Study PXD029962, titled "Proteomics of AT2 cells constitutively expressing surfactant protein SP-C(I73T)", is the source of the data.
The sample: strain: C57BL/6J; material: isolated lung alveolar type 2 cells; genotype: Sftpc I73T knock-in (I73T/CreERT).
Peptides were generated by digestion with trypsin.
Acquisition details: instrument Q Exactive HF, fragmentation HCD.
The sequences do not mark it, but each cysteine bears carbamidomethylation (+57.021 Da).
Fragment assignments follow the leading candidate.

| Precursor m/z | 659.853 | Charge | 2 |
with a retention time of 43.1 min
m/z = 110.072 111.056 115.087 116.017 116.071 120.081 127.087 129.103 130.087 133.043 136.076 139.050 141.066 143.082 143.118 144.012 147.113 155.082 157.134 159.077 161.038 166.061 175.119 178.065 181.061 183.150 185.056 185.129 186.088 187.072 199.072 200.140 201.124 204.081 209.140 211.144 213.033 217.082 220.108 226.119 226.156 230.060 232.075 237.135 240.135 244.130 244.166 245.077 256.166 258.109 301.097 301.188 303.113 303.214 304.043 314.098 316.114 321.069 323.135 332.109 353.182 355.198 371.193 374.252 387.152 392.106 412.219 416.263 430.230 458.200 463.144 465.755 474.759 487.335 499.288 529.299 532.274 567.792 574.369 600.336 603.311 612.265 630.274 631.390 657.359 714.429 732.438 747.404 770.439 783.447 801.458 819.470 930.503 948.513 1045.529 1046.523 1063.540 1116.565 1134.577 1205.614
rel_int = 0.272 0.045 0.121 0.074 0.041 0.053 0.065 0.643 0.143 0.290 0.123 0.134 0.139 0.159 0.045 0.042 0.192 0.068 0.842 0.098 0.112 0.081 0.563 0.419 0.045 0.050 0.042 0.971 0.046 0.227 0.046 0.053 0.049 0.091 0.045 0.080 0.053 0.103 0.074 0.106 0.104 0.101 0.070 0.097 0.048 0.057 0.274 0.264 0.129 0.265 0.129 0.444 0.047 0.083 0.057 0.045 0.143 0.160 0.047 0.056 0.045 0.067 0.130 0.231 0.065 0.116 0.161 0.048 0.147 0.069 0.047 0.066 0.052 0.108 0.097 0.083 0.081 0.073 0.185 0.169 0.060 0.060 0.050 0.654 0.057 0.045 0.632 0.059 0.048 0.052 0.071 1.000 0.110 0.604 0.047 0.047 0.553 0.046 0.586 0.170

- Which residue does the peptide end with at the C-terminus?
  Residue: arginine (R).

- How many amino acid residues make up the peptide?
  13 residues.

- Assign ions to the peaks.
  y(1) = 175.119, y(2) = 303.214, y(3) = 374.252, y(4) = 487.335, y(5) = 574.369, y(6) = 631.390, y(7) = 732.438, y(8) = 819.470, y(9) = 948.513, y(9) 2+ = 474.759, y(10) = 1063.540, y(10) 2+ = 532.274, y(11) = 1134.577, y(11) 2+ = 567.792, y(12) = 1205.614, y(12) 2+ = 603.311, b(2) = 185.129, b(3) = 256.166, b(4) = 371.193, y(7)-H2O = 714.429, y(8)-H2O = 801.458, y(9)-H2O = 930.503, y(9)-H2O 2+ = 465.755, y(10)-H2O = 1045.529, y(10)-NH3 = 1046.523, y(11)-H2O = 1116.565, b(4)-H2O = 353.182, a(2) = 157.134, AA-CO internal = 115.087, TG-H2O internal = 141.066, AA internal = 143.082, TG internal = 159.077, AD internal = 187.072, ES-H2O internal = 199.072, AK internal = 200.140, SI internal = 201.124, ES internal = 217.082, DE internal = 245.077, AAD internal = 258.109, DES-H2O internal = 314.098, ADE internal = 316.114, DES internal = 332.109, AADE internal = 387.152

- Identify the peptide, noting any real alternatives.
  LAADESTGSIAKR, confident